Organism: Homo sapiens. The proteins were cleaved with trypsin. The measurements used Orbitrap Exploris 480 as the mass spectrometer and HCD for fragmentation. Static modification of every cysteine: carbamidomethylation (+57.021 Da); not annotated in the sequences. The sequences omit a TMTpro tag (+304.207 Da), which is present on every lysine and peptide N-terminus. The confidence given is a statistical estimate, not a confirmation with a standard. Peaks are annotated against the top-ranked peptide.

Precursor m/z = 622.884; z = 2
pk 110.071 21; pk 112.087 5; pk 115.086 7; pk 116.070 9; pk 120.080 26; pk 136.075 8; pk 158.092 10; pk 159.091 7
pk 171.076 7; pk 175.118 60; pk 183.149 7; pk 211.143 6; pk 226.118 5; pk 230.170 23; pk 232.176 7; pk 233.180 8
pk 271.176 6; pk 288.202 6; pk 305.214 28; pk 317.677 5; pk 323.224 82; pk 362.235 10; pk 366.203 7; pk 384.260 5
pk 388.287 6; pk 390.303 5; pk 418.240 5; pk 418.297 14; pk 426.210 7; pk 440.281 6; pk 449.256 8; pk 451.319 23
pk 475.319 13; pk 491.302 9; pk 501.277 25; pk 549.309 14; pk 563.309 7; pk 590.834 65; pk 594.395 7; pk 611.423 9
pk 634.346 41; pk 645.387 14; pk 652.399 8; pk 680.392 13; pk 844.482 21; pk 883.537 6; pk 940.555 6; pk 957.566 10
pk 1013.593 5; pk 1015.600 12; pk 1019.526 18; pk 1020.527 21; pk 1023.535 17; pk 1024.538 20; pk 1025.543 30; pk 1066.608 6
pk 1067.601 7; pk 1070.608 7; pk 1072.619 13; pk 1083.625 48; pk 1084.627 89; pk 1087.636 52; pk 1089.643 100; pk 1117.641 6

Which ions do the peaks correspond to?
y1 +R (175.118) | y2 +L (288.202) | y5 +PIL (611.423) | y9 (883.537) | b1 +G (362.235) | b4 +GSG (563.309) | b5 +A (634.346) | b7 +PI (844.482) | b8 +L (957.566) | y1-NH3 (158.092) | y2-NH3 (271.176) | y3-NH3 (384.260) | y5-NH3 (594.395) | immonium R-NH3 (112.087) | cleaved tag (305.214)

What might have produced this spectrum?
* GGSGAPILLR (0.99)

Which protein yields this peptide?
Persulfide dioxygenase ETHE1, mitochondrial (ETHE1, O95571), residues 17 to 26.

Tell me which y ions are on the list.
y1, y2, y5 and y9.

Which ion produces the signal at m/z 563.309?
Peak at m/z 563.309, assigned b4: the first 4 residues (GGSG), charge 1+.